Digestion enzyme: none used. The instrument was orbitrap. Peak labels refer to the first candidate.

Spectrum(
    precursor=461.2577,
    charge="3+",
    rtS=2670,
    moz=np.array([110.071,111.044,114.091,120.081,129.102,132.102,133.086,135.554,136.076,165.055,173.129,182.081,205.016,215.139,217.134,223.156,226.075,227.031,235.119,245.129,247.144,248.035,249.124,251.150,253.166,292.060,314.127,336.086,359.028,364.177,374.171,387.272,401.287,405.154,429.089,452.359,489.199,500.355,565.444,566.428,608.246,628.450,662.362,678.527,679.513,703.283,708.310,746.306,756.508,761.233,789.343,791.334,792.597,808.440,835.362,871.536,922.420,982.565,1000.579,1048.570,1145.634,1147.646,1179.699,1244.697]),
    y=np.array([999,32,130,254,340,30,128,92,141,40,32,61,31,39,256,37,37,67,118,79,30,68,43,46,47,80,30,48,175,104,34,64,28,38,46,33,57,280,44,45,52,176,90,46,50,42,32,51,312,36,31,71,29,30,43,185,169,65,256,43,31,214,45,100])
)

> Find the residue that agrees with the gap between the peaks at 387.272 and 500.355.
A residue mass of 113.084, that of leucine or isoleucine (L/I), matches the observed gap of 113.083.

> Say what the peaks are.
y3 (387.272), y4 (500.355), y5 (628.450), y7 (756.508), y8 (871.536), y9 (1000.579), y10 (1147.646), y11 (1244.697), b2 (235.119), y9-H2O (982.565), b3-H2O (364.177), b5-H2O (608.246), int PF-CO (217.134), int PF (245.129), int PFE (374.171), int PFED (489.199), immonium H (110.071), immonium F (120.081)

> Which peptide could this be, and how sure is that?
#1 HPFEDGAKLRIV (confident, 99%)

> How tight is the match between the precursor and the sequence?
-0.1 ppm, based on a calculated m/z of 461.2577.

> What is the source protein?
Cyclin-G-associated kinase (GAK, O14976), residues 261 to 272.